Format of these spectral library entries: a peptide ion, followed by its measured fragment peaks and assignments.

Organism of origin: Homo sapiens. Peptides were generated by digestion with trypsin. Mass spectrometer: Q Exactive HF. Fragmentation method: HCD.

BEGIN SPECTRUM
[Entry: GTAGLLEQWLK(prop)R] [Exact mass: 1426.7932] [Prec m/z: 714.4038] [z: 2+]
Peak m/z	Rel. Int.	assignment
120.082	0.09
129.103	0.08
131.082	0.05	a_2
136.076	0.06
140.108	1.00
141.066	0.09	b_2-H2O
143.118	0.05	int. GL-CO
157.134	0.08
159.077	0.05	b_2
171.113	0.06	int. GL
173.092	0.05	int. TA
175.120	0.36	y_1
183.150	0.05
187.108	0.08
212.104	0.12	b_3-H2O
216.404	0.05
228.172	0.04
242.150	0.10	int. AGL
243.135	0.05	int. LE
246.157	0.11
254.150	0.09
256.166	0.05
269.125	0.05	b_4-H2O
280.166	0.05
287.136	0.15	b_4
298.177	0.63
303.244	0.07
326.172	0.08
354.215	0.10
355.196	0.07
359.241	0.24	y_2
369.214	0.17
372.226	0.15	a_5
382.210	0.17	b_5-H2O
400.220	0.09	b_5
430.279	0.09
472.326	0.17	y_3
495.294	0.08	b_6-H2O
535.288	0.09
553.302	0.06
559.322	0.12
648.386	0.05
658.407	0.28	y_4
666.389	0.06
738.761	0.05
743.443	0.28
769.437	0.07	y_5-NH3
786.466	0.34	y_5
795.775	0.05
796.108	0.05
829.132	0.04
829.470	0.06
856.529	0.17
898.497	0.04
915.507	0.75	y_6
957.579	0.24
1018.537	0.09
1028.592	0.68	y_7
1058.625	0.40
1111.650	0.09
1129.660	0.41
1141.679	0.10	y_8
1198.697	0.19	y_9
1269.740	0.06	y_10
END SPECTRUM
Chance of being right: 0.90

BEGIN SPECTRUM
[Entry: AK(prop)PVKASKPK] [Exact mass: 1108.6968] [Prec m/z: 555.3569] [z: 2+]
Peak m/z	Rel. Int.	assignment
84.076	0.01
84.082	0.25	imm K-NH3
89.072	0.02
94.946	0.03
95.058	0.02
101.108	0.02	imm K
129.103	0.26	y_1-H2O
130.086	0.02	y_1-NH3
136.076	0.01
140.108	0.96
147.113	0.05	y_1
155.118	0.02
169.134	0.09	int. PV-CO
175.119	0.05
185.130	0.04
197.129	0.07	int. PV
200.104	0.03
211.146	0.05
213.124	0.15
213.629	0.01
216.135	0.02	int. SK
218.825	0.02
226.156	0.07	y_2-H2O
228.171	0.03	a_2
239.140	0.23	b_2-NH3
244.166	0.31	y_2
256.166	0.52	b_2
287.172	0.02	int. KAS
303.255	0.02
310.174	0.02
325.225	0.08	a_3
327.203	0.03
329.717	0.03	y_6²⁺
372.261	0.02	y_3
396.261	0.08	int. PVKA
414.235	0.01
415.268	0.06	int. KASK
418.772	0.07	y_8-H2O²⁺
427.215	0.14
427.778	0.43	y_8²⁺
459.294	0.03	y_4
461.248	0.05
467.746	0.01
483.295	0.07	int. PVKAS
494.230	0.01
514.334	0.02
519.844	0.05	y_9²⁺
520.340	0.02
530.331	0.08	y_5
546.349	0.03	precursor-H2O²⁺
593.372	0.01
611.389	0.32	int. PVKASK
640.412	0.01	y_6-H2O
644.335	0.04
651.422	0.03	b_6
658.426	0.15	y_6
708.443	0.02
726.454	0.01
738.459	0.02	b_7
757.491	0.04	y_7
800.393	0.02
836.538	0.05	y_8-H2O
854.549	1.00	y_8
866.550	0.04	b_8
END SPECTRUM
Chance of being right: 0.90